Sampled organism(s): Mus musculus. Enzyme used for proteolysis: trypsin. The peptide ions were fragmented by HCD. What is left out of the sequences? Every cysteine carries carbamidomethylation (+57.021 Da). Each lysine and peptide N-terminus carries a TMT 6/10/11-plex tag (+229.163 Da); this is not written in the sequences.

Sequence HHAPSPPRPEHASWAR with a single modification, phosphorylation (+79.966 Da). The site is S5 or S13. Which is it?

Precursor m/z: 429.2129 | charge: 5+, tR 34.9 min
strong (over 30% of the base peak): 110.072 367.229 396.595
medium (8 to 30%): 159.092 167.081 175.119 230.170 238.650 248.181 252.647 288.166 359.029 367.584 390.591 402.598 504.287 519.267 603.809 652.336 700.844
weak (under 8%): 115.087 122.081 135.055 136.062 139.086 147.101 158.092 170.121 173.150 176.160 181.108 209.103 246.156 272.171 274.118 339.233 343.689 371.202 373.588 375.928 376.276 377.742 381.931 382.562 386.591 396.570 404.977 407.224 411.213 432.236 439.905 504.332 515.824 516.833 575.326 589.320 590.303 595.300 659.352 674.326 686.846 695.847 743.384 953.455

What is seen for y4 at 519.267, y10²⁺ at 603.809 and y11²⁺ at 652.336 fits S5 and does not fit S13. Site: S5. Peptide: HHAPS(+79.97)PPRPEHASWAR.

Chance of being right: 0.99
Assigned peaks: 110.072 (H immonium), 158.092 (y1-NH3), 159.092 (W immonium), 175.119 (y1), 181.108 (internal-HA-CO), 209.103 (internal-HA), 230.170 (tag ion), 246.156 (y2), 252.647 (b2²⁺), 274.118 (internal-SW), 288.166 (b3²⁺), 339.233 (a1), 367.229 (b1), 371.202 (b5-H3PO4²⁺), 432.236 (y3), 504.287 (b2), 519.267 (y4), 575.326 (b3), 590.303 (y5), 595.300 (b8²⁺), 603.809 (y10²⁺), 652.336 (y11²⁺), 659.352 (b10-H3PO4²⁺), 686.846 (y12-H3PO4²⁺), 953.455 (y8)